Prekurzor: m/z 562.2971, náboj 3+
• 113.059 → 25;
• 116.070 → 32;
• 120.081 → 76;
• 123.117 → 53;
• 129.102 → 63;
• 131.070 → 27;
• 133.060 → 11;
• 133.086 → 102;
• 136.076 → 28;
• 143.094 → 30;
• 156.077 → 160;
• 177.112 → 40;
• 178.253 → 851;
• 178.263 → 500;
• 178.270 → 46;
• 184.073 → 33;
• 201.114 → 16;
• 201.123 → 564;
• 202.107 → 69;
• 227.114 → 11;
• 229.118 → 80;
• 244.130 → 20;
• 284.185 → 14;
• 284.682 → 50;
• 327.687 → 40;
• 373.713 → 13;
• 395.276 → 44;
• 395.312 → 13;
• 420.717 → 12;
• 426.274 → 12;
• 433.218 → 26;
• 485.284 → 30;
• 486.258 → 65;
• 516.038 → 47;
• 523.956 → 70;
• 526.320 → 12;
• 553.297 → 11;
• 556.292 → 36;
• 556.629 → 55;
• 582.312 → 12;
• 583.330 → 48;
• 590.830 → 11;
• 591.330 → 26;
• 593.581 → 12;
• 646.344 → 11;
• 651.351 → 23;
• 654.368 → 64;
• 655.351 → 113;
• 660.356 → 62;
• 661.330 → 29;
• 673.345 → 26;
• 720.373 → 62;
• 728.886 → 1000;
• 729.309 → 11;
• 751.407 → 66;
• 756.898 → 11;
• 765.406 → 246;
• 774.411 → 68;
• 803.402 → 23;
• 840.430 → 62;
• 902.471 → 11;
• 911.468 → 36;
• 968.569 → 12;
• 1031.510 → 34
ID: DIFERIAGEASRLAH (confidence 99%)
Modifications: none
Formula: C73H117N23O23
Calculated monoisotopic mass: 1683.8693 Da
Share of listed intensity explained: 56%
Bond coverage: 13 of 14
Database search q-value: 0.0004
Neutral mass: 1683.869 Da
Order taken from the database: S11-R12
Peak labels: 728.89 is y13++, 201.12 is a2, 765.41 is b14++, 156.08 is y1, 655.35 is y12++, 229.12 is b2, 120.08 is imm F, 523.96 is y14+++, 774.41 is b6, 486.26 is y13+++, 654.37 is y6, 840.43 is y8, 720.37 is y13-NH3++, 556.63 is precursor-H2O+++ M+1, 583.33 is y5, 327.69 is y6++, 556.29 is precursor-H2O+++, 911.47 is y9, 1031.51 is b9, 661.33 is b5, 673.35 is b12++, 433.22 is int(FER), 582.31 is y11-NH3++, 420.72 is y8++, 646.34 is y12-H2O++, 590.83 is y11++, 902.47 is b8, 227.11 is y2, 756.90 is b14-NH3++

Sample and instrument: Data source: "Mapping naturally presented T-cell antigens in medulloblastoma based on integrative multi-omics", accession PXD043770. Taxon: Homo sapiens. Recorded for this sample: material: brain tumor tissue; clinical group: medulloblastoma; extract: HLA class II immunoprecipitation (Tü39 and L243). The workflow contained no protease digestion step. The instrument was Orbitrap Fusion Lumos, and the fragmentation method was HCD.